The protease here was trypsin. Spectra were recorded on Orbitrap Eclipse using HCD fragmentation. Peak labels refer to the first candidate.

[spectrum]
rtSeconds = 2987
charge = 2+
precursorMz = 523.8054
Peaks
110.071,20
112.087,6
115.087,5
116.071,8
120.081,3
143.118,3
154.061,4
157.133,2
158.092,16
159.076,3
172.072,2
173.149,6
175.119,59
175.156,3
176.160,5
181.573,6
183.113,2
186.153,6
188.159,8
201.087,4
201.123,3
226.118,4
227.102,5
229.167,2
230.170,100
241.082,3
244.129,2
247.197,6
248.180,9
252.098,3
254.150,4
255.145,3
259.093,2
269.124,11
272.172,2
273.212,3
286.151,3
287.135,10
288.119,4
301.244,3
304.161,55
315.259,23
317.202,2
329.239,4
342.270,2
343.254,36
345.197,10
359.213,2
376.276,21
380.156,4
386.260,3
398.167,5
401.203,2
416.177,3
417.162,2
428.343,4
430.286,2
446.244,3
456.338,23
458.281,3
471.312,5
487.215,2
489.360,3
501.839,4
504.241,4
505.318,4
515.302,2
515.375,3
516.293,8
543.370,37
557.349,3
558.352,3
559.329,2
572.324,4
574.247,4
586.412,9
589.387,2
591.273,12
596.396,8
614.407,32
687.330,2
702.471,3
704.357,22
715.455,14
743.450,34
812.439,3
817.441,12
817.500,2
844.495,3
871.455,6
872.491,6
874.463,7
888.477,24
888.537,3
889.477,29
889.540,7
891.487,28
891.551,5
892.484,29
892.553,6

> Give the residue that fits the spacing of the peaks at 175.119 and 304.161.
The match is glutamate (E): gap 129.042, residue mass 129.043.

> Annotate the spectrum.
| m/z | ion |
|---|---|
| 112.087 | Imm-R-NH3 |
| 158.092 | y1-NH3 |
| 159.076 | int SA |
| 175.119 | y1 |
| 183.113 | int LS-H2O |
| 201.087 | int AE |
| 201.123 | int LS |
| 230.170 | tag ion |
| 241.082 | int EE-H2O |
| 259.093 | int EE |
| 286.151 | y2-H2O |
| 287.135 | y2-NH3 |
| 288.119 | int SAE |
| 304.161 | y2 |
| 315.259 | a1 |
| 343.254 | b1 |
| 401.203 | int LSAE |
| 416.177 | y3-NH3 |
| 417.162 | int SAEE |
| 428.343 | a2 |
| 456.338 | b2 |
| 487.215 | y4-NH3 |
| 504.241 | y4 |
| 515.375 | a3 |
| 543.370 | b3 |
| 574.247 | y5-NH3 |
| 586.412 | a4 |
| 591.273 | y5 |
| 596.396 | b4-H2O |
| 614.407 | b4 |
| 687.330 | y6-NH3 |
| 704.357 | y6 |
| 715.455 | a5 |
| 743.450 | b5 |
| 844.495 | a6 |
| 872.491 | b6 |

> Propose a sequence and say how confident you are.
* [TMT6plex]-LLSAEER - 0.99

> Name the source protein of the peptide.
tRNA wybutosine-synthesizing protein 4 (Lcmt2, Q8BYR1), residues 278 to 284; it is shared, with other genes numbering 2.

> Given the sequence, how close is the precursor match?
The error is -0.8 ppm, given a calculated m/z of 523.8058.

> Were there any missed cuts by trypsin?
No site was missed.

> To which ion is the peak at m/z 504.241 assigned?
m/z 504.241 is assigned as y4, that is, the last 4 residues (AEER), charge 1+.